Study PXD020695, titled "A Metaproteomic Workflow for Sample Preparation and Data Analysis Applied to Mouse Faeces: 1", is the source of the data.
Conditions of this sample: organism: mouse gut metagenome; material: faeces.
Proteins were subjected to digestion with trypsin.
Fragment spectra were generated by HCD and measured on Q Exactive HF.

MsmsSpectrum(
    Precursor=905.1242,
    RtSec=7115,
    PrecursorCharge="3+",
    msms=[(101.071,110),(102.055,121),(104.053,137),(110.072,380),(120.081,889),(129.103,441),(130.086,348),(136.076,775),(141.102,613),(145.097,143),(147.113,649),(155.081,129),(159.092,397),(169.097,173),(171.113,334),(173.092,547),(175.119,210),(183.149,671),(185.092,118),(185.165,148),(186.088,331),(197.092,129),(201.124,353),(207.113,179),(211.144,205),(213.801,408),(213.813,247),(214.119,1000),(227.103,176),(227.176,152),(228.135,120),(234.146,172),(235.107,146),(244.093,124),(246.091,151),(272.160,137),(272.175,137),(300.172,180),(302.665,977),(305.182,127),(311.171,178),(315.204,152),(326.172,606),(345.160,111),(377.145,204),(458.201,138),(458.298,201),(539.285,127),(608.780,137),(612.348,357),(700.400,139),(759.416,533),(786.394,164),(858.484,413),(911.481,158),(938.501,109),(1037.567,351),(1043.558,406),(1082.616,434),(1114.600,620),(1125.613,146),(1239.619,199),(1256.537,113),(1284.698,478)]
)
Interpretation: VNPIDFENSEGNIGIANAVFGHLASK - very likely, 90%
Chemical formula: C120H185N33O39
Bond coverage: 12 of 25
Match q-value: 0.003
Neutral mass: 2712.351 Da
Stretches of unproven order: V1-N2, I4-D5, F6-I13, G14-I15, N17-A18, G21-L23
Assignments: 147.113 = y1, 234.146 = y2, 305.182 = y3, 612.348 = y6, 759.416 = y7, 858.484 = y8, 1043.558 = y10, 1114.600 = y11, 1284.698 = y13, 214.119 = b2, 311.171 = b3, 539.285 = b5, 129.103 = y1-H2O, 130.086 = y1-NH3, 201.124 = y4-NH3 2+, 197.092 = b2-NH3, 272.160 = int LAS, 326.172 = int PID, 102.055 = imm. E, 110.072 = imm. H, 120.081 = imm. F